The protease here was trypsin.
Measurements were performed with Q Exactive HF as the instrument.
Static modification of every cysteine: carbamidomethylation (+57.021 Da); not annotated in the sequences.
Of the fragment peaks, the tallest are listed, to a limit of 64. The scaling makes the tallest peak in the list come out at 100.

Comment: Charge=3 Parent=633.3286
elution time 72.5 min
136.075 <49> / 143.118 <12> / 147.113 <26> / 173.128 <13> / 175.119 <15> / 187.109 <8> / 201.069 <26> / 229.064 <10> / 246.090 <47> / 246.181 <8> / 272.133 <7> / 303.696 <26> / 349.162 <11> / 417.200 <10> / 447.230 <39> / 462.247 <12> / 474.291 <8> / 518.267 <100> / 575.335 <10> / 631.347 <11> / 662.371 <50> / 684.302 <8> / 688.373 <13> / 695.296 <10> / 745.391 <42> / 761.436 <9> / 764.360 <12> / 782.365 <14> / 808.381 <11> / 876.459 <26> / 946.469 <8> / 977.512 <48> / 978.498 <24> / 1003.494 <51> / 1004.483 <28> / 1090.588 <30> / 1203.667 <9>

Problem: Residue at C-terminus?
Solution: It is lysine (K).

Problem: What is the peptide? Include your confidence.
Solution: MNTPNHLITDVSTDLVK
How sure: secure, 99%

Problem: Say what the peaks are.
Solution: y1+ 147.113, b2-NH3+ 229.064, b2+ 246.090, y2+ 246.181, int PNH 349.162, int STDL 417.200, int PNHL 462.247, y4+ 474.291, y5+ 575.335, y6+ 662.371, b6+ 695.296, y7+ 761.436, b7+ 808.381, y8+ 876.459, y9+ 977.512, b9-H2O+ 1004.483, y10+ 1090.588, y11+ 1203.667

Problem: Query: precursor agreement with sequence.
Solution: Theoretical m/z = 633.3278, thus error = +1.3 ppm.

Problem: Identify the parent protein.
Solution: Gramicidin S synthetase (SMU_1341c, Q8DTJ6), residues 1 to 17.

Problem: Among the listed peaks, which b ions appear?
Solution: b2, b6 and b7.